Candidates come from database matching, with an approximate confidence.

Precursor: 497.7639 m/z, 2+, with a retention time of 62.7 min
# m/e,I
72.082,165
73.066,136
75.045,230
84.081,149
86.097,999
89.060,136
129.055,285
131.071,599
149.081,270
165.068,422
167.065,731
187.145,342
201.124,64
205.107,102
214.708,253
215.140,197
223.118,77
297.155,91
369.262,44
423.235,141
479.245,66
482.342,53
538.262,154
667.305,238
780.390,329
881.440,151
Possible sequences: {"LTLEDFTR": 0.99}
Modified residues: none
Chemical formula: C44H71N11O15
Theoretical neutral mass: 993.5131 Da
Precursor error: +0.1 ppm
Matched intensity: 40%
Bond coverage: 5 of 7
From protein: Pescadillo homolog (PES, Q8IIS5)
Taxon: Plasmodium falciparum
Interpreted peaks: imm. L/I 86.097, a2 187.145, b2 215.140, y3 423.235, y4 538.262, y5 667.305, y6 780.390, y7 881.440

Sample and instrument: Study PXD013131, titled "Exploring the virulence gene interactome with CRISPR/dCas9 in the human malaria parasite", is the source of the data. The sample originates from Plasmodium falciparum 3D7. Peptides were generated by digestion with trypsin. Peptides were fragmented with HCD and the spectra were recorded on Q Exactive HF-X.